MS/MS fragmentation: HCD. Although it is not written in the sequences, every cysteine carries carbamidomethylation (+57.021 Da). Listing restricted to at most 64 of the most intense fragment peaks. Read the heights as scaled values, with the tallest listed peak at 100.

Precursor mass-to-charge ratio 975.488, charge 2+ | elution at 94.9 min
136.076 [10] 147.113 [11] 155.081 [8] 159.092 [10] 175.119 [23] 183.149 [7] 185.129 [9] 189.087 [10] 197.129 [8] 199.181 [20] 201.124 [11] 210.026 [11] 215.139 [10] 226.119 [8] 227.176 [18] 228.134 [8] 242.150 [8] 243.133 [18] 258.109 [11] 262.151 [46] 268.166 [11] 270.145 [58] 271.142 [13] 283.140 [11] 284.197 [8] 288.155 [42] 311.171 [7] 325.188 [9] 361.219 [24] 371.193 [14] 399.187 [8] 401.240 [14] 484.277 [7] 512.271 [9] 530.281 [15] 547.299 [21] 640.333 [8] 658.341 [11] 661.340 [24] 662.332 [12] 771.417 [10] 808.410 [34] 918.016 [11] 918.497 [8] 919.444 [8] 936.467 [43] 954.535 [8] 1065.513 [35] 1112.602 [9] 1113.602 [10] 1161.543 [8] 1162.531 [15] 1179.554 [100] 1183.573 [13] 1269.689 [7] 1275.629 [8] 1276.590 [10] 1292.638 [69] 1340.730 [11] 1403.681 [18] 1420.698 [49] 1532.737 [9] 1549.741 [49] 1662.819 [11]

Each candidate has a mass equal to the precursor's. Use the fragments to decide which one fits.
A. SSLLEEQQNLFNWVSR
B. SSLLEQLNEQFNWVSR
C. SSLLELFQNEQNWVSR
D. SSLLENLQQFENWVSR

The answer is SSLLEQLNEQFNWVSR, option B. Matching b and y ions: 13 for A, 18 for B, 13 for C and 13 for D.

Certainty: 0.99
Peak annotations: 1179.554: y(9)+; 1292.638: y(10)+; 270.145: b(3)-H2O+; 1420.698: y(11)+; 1549.741: y(12)+; 262.151: y(2)+; 936.467: y(7)+; 288.155: b(3)+; 1065.513: y(8)+; 808.410: y(6)+; 661.340: y(5)+; 361.219: y(3)+; 175.119: y(1)+; 547.299: y(4)+; 199.181: int LL-CO; 1403.681: b(12)+; 243.133: int LE; 227.176: int LL; 530.281: b(5)+; 1162.531: y(9)-NH3+; 371.193: int LEQ; 401.240: b(4)+; 1662.819: y(13)+; 201.124: int SL; 658.341: b(6)+; 258.109: int EQ; 215.139: int LE-CO; 159.092: imm(W); 512.271: b(5)-H2O+; 228.134: int LN; 242.150: int QL; 1161.543: y(9)-H2O+; 640.333: b(6)-H2O+; 919.444: y(7)-NH3+; 484.277: int LLEQ